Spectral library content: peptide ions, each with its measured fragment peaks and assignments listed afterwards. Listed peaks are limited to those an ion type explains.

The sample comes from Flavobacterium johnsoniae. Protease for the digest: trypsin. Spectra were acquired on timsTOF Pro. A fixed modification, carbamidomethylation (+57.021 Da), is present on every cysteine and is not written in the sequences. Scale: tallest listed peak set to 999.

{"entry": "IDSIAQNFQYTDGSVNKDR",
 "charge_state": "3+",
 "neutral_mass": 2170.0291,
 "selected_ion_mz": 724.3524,
 "ions": [[229.1177, 125, "b2+"], [316.1522, 58, "b3+"], [387.1902, 43, "int(DSIA)"], [388.2036, 71, "y7++"], [411.2240, 114, "b4-H2O+"], [532.2853, 42, "y4+"], [648.3137, 61, "y17+++"], [718.3580, 84, "precursor-H2O+++"], [772.3584, 121, "y13++"], [775.4199, 55, "y7+"], [836.3967, 214, "y14++"], [1020.9651, 58, "y18-NH3++"], [1282.6064, 42, "y11+"], [1742.8070, 999, "y15+"], [1855.8940, 189, "y16+"], [1942.9282, 393, "y17+"], [2057.9641, 178, "y18+"]]}
Match probability: 0.99